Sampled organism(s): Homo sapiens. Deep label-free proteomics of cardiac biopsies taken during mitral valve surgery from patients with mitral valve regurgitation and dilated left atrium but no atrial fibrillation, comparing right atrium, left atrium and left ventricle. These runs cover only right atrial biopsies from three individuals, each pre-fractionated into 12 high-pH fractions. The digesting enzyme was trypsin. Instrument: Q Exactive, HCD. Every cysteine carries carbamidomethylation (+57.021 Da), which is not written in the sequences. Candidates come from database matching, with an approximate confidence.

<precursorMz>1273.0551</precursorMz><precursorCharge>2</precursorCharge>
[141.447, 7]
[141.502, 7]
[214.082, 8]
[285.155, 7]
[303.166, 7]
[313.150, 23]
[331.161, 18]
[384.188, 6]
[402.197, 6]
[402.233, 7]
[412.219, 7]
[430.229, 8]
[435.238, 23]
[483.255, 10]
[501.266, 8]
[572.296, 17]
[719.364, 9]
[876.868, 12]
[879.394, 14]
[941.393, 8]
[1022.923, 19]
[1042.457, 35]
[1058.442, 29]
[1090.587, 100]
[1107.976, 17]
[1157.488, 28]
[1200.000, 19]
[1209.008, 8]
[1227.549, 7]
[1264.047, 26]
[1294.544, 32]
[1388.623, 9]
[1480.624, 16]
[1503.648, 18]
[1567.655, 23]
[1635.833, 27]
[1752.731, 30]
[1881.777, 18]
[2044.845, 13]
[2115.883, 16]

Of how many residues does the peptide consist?
21 amino acid residues.

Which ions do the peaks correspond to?
1042.457  y7
1294.544  y9
1752.731  y13
1058.442  y16^2
1157.488  y8
1264.047  p-H2O^2
1567.655  y11
435.238  y3
313.150  b4-H2O
1200.000  b20^2
1022.923  y15^2
331.161  b4
1503.648  b14
1881.777  y14
572.296  y4
1107.976  y17^2
1480.624  y10
2115.883  y16
879.394  y6
2044.845  y15
876.868  y13^2
483.255  b6-H2O
1388.623  b13
719.364  y5
941.393  y14^2
430.229  b5
501.266  b6
214.082  b3-H2O
412.219  b5-H2O
402.233  a5
303.166  a4

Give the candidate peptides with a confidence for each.
GSSVVAYEGQSWHDYCFHCKK
ID confidence: very strong, 99%
Lower-ranked matches: -

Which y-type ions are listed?
y3, y4, y5, y6, y7, y8, y9, y10, y11, y13, y14, y15, y16 and y17.

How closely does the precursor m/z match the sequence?
Taking 1273.0548 as the calculated m/z, the error equals +0.2 ppm.

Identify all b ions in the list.
b4, b5, b6, b13, b14 and b20.